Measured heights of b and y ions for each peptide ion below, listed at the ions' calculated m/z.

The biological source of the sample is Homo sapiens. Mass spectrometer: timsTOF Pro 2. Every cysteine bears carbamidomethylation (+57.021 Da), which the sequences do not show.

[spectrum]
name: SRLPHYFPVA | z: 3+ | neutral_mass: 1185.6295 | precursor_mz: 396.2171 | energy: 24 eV
No.          mass/charge  Abund        assignment
1            296.172      1.000        b5++
2            377.703      0.621        b6++
3            451.238      0.521        b7++
4            454.277      0.208        b4
5            499.764      0.545        b8++
6            591.336      0.683        b5
7            754.399      0.460        b6
8            901.468      0.332        b7
9            1097.589     0.043        b9

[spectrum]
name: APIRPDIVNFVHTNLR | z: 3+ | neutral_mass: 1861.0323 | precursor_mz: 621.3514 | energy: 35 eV
No.          mass/charge  Abund        assignment
1            282.181      0.006        b3
2            288.203      0.021        y2
3            320.680      0.054        y5++
4            325.685      0.026        b6++
5            370.214      0.032        y6++
6            382.227      0.031        b7++
7            402.246      0.022        y3
8            431.761      0.018        b8++
9            438.282      0.015        b4
10           443.748      0.041        y7++
11           488.782      0.084        b9++
12           500.770      0.055        y8++
13           503.294      0.362        y4
14           535.335      0.005        b5
15           550.304      0.038        y9++
16           562.317      0.027        b10++
17           606.846      0.016        y10++
18           611.851      0.015        b11++
19           640.353      1.000        y5
20           650.362      0.168        b6
21           664.359      0.004        y11++
22           680.380      0.033        b12++
23           712.886      0.025        y12++
24           730.904      0.033        b13++
25           739.421      0.272        y6
26           763.446      0.388        b7
27           787.926      0.023        b14++
28           790.936      0.017        y13++
29           844.468      0.016        b15++
30           847.478      0.035        y14++
31           862.515      0.115        b8
32           886.489      0.123        y7
33           896.005      0.041        y15++
34           976.557      0.250        b9
35           1000.532     0.120        y8
36           1099.601     0.011        y9
37           1123.626     0.107        b10
38           1212.685     0.009        y10
39           1222.694     0.050        b11
40           1327.712     0.007        y11
41           1424.765     0.006        y12

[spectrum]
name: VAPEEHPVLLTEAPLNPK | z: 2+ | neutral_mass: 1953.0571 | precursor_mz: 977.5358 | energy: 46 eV
No.          mass/charge  Abund        assignment
1            244.166      1.000        y2
2            358.208      0.399        y3
3            568.345      0.387        y5
4            663.310      0.435        b6
5            869.473      0.185        y8
6            1085.599     0.208        b10

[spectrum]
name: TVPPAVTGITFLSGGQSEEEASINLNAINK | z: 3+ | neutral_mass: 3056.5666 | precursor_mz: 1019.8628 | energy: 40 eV
No.          mass/charge  Abund        assignment
1            445.277      0.611        y4
2            559.320      0.698        y5
3            565.334      0.635        b6
4            658.346      0.707        y12++
5            666.382      0.437        b7
6            766.384      1.000        y14++
7            786.447      0.580        y7
8            836.488      0.492        b9
9            887.434      0.421        y17++
10           899.531      0.595        y8
11           937.535      0.437        b10
12           986.563      0.698        y9
13           987.492      0.778        y19++
14           1057.600     0.476        y10
15           1061.027     0.310        y20++
16           1084.604     0.437        b11
17           1111.550     0.587        y21++
18           1197.688     0.341        b12
19           1247.127     0.580        y24++
20           1284.720     0.413        b13

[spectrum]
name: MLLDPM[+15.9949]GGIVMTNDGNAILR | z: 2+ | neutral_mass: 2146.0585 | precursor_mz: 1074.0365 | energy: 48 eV
No.          mass/charge  Abund        assignment
1            245.132      0.643        b2
2            472.324      0.500        y4
3            473.243      0.488        b4
4            570.296      0.524        b5
5            643.389      0.482        y6
6            717.331      0.405        b6
7            831.374      0.149        b8
8            872.458      0.280        y8
9            944.458      1.000        b9
10           973.506      0.143        y9
11           1043.526     0.167        b10
12           1104.547     0.363        y10
13           1174.567     0.458        b11
14           1203.615     0.280        y11
15           1316.699     0.208        y12
16           1430.742     0.185        y14
17           1674.830     0.196        y16

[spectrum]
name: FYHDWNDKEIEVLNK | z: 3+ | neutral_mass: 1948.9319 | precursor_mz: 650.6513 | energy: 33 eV
No.          mass/charge  Abund        assignment
1            261.156      0.094        y2
2            282.116      0.017        b4++
3            311.139      0.044        b2
4            358.221      0.108        y6++
5            374.240      0.129        y3
6            375.156      0.233        b5++
7            432.177      0.154        b6++
8            448.198      0.438        b3
9            473.308      0.682        y4
10           486.790      0.428        y8++
11           489.691      0.245        b7++
12           544.303      0.141        y9++
13           553.738      0.216        b8++
14           563.225      0.172        b4
15           601.325      0.175        y10++
16           602.351      0.625        y5
17           618.259      0.684        b9++
18           674.801      0.351        b10++
19           694.364      0.121        y11++
20           715.435      0.555        y6
21           739.323      0.372        b11++
22           749.304      0.272        b5
23           751.878      0.193        y12++
24           788.857      0.293        b12++
25           820.407      1.000        y13++
26           844.477      0.644        y7
27           845.399      0.233        b13++
28           863.347      0.214        b6
29           901.939      0.281        y14++
30           902.420      0.104        b14++
31           972.572      0.104        y8
32           978.374      0.291        b7
33           1087.599     0.110        y9
34           1106.469     0.102        b8
35           1235.512     0.042        b9
36           1348.596     0.094        b10

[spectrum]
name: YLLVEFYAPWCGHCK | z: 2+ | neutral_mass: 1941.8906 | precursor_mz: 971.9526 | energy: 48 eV
No.          mass/charge  Abund        assignment
1            277.155      0.636        b2
2            390.239      0.746        b3
3            444.202      0.424        y3
4            489.307      0.508        b4
5            501.224      0.720        y4
6            618.350      0.958        b5
7            661.254      0.678        y5
8            765.418      0.466        b6
9            847.334      0.508        y6
10           928.482      0.458        b7
11           944.387      1.000        y7
12           999.519      0.356        b8
13           1015.424     0.822        y8
14           1178.487     0.313        y9
15           1325.555     0.263        y10
16           1454.598     0.652        y11
17           1553.666     0.424        y12

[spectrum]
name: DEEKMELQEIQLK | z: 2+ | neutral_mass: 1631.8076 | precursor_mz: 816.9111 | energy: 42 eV
No.          mass/charge  Abund        assignment
1            245.077      0.518        b2
2            374.119      1.000        b3
3            388.255      0.518        y3
4            501.340      0.660        y4
5            502.214      0.603        b4
6            630.382      0.376        y5
7            633.255      0.404        b5
8            758.441      0.631        y6
9            762.297      0.546        b6
10           871.525      0.695        y7
11           875.382      0.560        b7
12           1000.567     0.943        y8
13           1003.440     0.546        b8
14           1131.608     0.511        y9
15           1132.483     0.738        b9
16           1245.567     0.262        b10
17           1373.625     0.362        b11
18           1388.745     0.298        y11

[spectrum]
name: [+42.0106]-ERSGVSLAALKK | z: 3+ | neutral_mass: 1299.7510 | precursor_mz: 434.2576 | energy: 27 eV
No.          mass/charge  Abund        assignment
1            265.687      0.363        y5++
2            275.208      0.396        y2
3            286.145      0.103        b5++
4            322.229      0.369        y6++
5            386.203      0.118        b7++
6            388.292      0.360        y3
7            459.329      0.529        y4
8            530.366      0.804        y5
9            571.283      0.707        b5
10           643.450      1.000        y6
11           658.315      0.783        b6
12           730.482      0.341        y7
13           771.400      0.293        b7
14           842.437      0.151        b8
15           913.474      0.151        b9

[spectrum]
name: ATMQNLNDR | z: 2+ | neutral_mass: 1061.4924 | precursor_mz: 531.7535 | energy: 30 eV
No.          mass/charge  Abund        assignment
1            404.189      0.414        y3
2            432.191      0.381        b4
3            517.273      0.448        y4
4            546.234      0.295        b5
5            631.316      1.000        y5
6            659.318      0.162        b6
7            759.374      0.719        y6
8            890.415      0.462        y7
9            991.463      0.286        y8